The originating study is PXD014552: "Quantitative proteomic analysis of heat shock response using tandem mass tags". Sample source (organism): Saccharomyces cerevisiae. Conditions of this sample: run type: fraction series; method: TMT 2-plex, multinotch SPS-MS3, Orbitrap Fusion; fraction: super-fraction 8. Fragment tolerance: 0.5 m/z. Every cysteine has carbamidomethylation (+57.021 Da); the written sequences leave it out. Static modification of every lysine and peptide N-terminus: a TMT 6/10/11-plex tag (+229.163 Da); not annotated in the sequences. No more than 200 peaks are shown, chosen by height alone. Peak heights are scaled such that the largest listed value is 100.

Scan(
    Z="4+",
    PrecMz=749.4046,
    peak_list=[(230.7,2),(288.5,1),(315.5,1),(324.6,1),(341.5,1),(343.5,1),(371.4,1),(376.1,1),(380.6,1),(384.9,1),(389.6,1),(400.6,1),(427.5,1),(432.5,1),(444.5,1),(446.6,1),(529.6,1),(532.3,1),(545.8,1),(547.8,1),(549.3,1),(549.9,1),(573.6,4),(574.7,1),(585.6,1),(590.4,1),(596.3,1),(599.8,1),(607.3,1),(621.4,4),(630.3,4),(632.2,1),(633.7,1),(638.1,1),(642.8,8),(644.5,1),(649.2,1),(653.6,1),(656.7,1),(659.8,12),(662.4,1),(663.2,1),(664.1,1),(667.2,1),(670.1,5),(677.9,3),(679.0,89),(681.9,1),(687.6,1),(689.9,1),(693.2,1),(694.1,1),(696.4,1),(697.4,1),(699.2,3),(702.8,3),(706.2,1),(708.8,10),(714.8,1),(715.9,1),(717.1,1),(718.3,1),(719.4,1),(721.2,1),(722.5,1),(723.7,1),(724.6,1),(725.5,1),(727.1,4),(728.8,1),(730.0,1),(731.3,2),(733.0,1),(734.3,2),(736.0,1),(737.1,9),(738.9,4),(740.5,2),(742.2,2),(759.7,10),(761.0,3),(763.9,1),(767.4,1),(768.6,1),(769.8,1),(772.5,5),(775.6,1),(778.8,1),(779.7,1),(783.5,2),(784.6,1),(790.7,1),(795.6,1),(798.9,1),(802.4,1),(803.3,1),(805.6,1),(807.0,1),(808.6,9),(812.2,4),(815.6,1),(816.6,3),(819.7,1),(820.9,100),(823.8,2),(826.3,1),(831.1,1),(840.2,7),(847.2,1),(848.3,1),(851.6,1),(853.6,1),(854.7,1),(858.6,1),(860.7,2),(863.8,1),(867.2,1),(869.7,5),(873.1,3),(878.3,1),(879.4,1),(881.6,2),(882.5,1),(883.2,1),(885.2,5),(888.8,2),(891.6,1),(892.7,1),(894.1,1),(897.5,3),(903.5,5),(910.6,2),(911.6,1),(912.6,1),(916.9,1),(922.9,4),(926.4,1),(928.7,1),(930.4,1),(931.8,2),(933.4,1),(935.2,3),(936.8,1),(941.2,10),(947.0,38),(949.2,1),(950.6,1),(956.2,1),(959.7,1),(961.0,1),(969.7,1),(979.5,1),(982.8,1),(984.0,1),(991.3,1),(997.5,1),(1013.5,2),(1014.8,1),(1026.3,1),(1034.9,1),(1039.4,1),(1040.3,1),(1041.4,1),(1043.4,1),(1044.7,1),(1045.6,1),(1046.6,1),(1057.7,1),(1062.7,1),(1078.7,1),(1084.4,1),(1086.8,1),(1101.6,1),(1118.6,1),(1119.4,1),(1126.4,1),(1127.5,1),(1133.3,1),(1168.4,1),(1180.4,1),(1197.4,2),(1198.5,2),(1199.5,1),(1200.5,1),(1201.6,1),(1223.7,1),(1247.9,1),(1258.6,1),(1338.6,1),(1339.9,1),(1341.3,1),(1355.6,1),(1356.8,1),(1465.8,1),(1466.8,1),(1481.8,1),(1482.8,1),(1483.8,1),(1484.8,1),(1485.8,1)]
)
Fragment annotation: [(759.7, "y6"), (820.9, "y12²⁺"), (808.6, "y19³⁺"), (573.6, "b3"), (727.1, "b11²⁺"), (840.2, "b13²⁺"), (708.8, "b15³⁺"), (941.2, "b21³⁺"), (947.0, "y14-H2O²⁺"), (574.7, "b3 M+1")]
Candidate: LTESYSSSRDPPEKSIPLCTLR
Est. probability: 0.99
PTMs: only the fixed ones
Formula: C124[13C]8H218N32[15N]2O42S
Theoretical neutral mass: 2993.5898 Da
Error: -0.2 ppm
Bond coverage: 7 of 21
Source protein: Ubiquitin-activating enzyme E1 1 (UBA1, P22515)
Residues: 582-603
Protein's organism: Saccharomyces cerevisiae
Residues whose order the peaks leave open: L1-E3, S4-D10, P12-E13, K14-S15, P17-L21